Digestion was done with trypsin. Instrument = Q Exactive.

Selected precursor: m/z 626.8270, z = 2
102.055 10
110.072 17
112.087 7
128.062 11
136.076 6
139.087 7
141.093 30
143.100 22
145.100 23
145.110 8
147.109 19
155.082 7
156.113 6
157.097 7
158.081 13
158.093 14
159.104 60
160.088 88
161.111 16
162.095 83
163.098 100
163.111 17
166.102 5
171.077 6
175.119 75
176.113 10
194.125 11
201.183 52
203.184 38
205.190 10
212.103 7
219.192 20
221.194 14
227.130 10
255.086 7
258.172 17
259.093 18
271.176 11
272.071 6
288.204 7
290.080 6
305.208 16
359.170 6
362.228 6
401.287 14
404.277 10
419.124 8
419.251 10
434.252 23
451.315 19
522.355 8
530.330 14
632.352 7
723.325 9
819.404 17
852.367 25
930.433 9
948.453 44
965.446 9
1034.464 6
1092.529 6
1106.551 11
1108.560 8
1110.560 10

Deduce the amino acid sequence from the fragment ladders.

Precursor record: m/z 626.8270 | charge 2+ | neutral mass 1251.639 Da.

y ions in order from the C-terminus, measured from water plus a proton (19.018):
y1 175.119: +156.101 = R
y2 288.204: +113.085 = L/I
y3 401.287: +113.083 = L/I
y4 530.330: +129.043 = E
y6 819.404: +289.074 = a gap that fits C(+57.02) + E (order open)
Remainder from the last y ion to MH+: 433.24 = E with the terminal +304.21

With a proton (1.007) as the starting point, the b ladder from the N-terminus reads:
b1 434.252: +433.245 = E with the terminal +304.21
b3 723.325: +289.073 = a gap that fits C(+57.02) + E (order open)
b4 852.367: +129.042 = E
b5 965.446: +113.079 = L/I
End of the b ladder to MH+ - H2O: 269.19 = a gap that fits L/I + R (order open)

The steps fix [iTRAQ8plex]-E[289.073 Da]ELLR, where a mass stands for residues that they leave open. Leu and Ile weigh the same, so both are written L.

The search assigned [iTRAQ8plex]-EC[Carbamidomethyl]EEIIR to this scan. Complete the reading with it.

The gap of 289.073 is C[Carbamidomethyl]E, calculated 289.073.
Total: 1251.644 Da calculated, 1251.639 Da from the precursor.

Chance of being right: 0.99
Ions assigned: {"175.119": "y1 +R", "288.204": "y2 +I", "401.287": "y3 +I", "530.330": "y4 +E", "819.404": "y6 +C[Carbamidomethyl]E", "434.252": "b1 +[iTRAQ8plex]-E", "723.325": "b3 +C[Carbamidomethyl]E", "852.367": "b4 +E", "965.446": "b5 +I", "158.093": "y1-NH3", "271.176": "y2-NH3", "102.055": "immonium E", "112.087": "immonium R-NH3"}